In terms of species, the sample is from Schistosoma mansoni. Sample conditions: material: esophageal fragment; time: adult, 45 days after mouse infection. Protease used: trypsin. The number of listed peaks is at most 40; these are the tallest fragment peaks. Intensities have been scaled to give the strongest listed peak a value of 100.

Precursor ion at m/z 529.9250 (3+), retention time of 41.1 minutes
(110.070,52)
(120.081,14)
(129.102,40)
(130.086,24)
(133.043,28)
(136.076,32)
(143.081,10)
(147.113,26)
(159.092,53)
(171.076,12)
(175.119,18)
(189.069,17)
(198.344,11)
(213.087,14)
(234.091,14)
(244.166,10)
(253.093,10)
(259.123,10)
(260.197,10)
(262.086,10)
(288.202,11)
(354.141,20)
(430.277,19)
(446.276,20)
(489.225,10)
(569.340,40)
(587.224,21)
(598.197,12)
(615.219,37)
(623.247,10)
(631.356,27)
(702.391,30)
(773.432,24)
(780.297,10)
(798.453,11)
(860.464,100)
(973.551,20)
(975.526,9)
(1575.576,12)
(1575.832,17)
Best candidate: C(+57.02)TTDHISAAGQWLK [99%]
Modified residues: carbamidomethylation on C1 | Molecular formula: C68H106N20O22S | Theoretical neutral mass: 1586.7511 Da | Mass error: +1.3 ppm | Explained intensity: 66% | Backbone bonds with an ion: 9 of 13 | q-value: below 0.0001 | From protein: Aconitate hydratase, mitochondrial (A0A3Q0KGR3) | Residues: 586-599 | Organism: Schistosoma mansoni | Precursor neutral mass: 1586.753 Da | Stretches of unproven order: C1-T2, T3-H5, G10-Q11
Ions assigned:
y8: 860.464
immonium W: 159.092
immonium H: 110.070
y1-H2O: 129.102
b5: 615.219
y6: 702.391
a1: 133.043
y5: 631.356
y1: 147.113
y1-NH3: 130.086
y7: 773.432
a5: 587.224
y3: 446.276
internal TDH: 354.141
y9: 973.551
a2: 234.091
b2: 262.086
y2: 260.197
internal DH: 253.093
internal AA: 143.081